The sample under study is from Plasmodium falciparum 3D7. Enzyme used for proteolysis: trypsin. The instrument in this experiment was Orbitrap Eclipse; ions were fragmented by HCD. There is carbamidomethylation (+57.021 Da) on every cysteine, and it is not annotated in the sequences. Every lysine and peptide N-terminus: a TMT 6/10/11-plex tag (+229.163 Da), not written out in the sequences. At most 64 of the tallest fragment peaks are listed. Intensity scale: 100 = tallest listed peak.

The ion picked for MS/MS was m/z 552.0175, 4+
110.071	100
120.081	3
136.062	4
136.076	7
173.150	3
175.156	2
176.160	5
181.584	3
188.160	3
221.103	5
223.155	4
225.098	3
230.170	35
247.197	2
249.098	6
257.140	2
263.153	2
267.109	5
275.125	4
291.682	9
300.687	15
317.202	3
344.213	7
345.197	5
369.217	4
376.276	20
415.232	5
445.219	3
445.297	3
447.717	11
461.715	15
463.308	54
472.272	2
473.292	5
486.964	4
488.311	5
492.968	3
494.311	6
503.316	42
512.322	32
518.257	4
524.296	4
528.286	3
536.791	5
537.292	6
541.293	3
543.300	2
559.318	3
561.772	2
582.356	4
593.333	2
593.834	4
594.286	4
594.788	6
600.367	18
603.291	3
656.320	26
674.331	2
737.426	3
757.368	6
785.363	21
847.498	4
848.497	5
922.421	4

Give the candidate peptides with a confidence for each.
NQS[Phospho]DEHISTFHHSK
Confidence: 99%

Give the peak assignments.
110.07 [imm H], 120.08 [imm F], 223.16 [y2-H2O++], 225.10 [int HS], 230.17 [tag ion], 249.10 [int EH-H2O], 267.11 [int EH], 275.13 [int HH], 291.68 [y3-H2O++], 300.69 [y3++], 344.21 [b1], 369.22 [y4++], 376.28 [y1], 445.30 [y2-H2O], 461.72 [b6-H3PO4++], 463.31 [y2], 472.27 [b2], 518.26 [b7-H3PO4++], 536.79 [y7++], 537.29 [y7++ isotope], 541.29 [b3-H3PO4], 561.77 [b8-H3PO4++], 582.36 [y3-H2O], 593.33 [y8++], 600.37 [y3], 656.32 [b4-H3PO4], 737.43 [y4], 785.36 [b5-H3PO4], 922.42 [b6-H3PO4]

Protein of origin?
Chloroquine resistance marker protein (PF3D7_1343800, C0H5G6), residues 663 to 676.